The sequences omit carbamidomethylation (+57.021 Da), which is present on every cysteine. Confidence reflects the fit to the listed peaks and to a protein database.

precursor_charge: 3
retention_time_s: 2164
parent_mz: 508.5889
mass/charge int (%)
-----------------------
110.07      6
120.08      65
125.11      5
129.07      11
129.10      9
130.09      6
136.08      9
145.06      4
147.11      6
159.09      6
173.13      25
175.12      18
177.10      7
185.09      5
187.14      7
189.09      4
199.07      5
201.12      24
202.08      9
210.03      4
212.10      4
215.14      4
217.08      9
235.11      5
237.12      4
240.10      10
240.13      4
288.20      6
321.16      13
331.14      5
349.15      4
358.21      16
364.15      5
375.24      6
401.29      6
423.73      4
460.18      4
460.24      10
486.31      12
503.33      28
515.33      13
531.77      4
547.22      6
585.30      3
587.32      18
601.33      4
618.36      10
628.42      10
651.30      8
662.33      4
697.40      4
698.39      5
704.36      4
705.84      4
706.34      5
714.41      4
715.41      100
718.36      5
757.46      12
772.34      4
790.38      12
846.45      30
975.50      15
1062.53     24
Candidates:
1. LSGGFSEMPDSLRK (99%)
Molecular formula: C65H106N18O22S | Theoretical neutral mass: 1522.7450 Da | Precursor mass error: -0.1 ppm | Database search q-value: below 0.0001 | Measured neutral mass: 1522.745 Da | Residues whose order the peaks leave open: G3-F5, S11-R13
Identified fragments: 147.11 [y(1)], 503.33 [y(4)], 618.36 [y(5)], 715.41 [y(6)], 358.21 [y(6)^2], 846.45 [y(7)], 423.73 [y(7)^2], 975.50 [y(8)], 1062.53 [y(9)], 531.77 [y(9)^2], 662.33 [y(12)^2], 705.84 [y(13)^2], 201.12 [b(2)], 129.10 [y(1)-H2O], 130.09 [y(1)-NH3], 486.31 [y(4)-NH3], 601.33 [y(5)-NH3], 697.40 [y(6)-H2O], 698.39 [y(6)-NH3], 240.13 [b(3)-H2O], 173.13 [a(2)], 145.06 [internal SG], 189.09 [internal SE-CO], 199.07 [internal SE-H2O], 202.08 [internal SGG], 217.08 [internal SE], 235.11 [internal FS], 349.15 [internal SGGF], 364.15 [internal FSE], 120.08 [immonium F], 706.34 [y(13)^2 M+1]

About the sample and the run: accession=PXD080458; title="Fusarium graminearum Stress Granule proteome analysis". The sample analysed here came from Fusarium graminearum. The sample: extract: stress granule-enriched fraction. Digestion of the proteins employed trypsin. Instrument for these spectra: Q Exactive.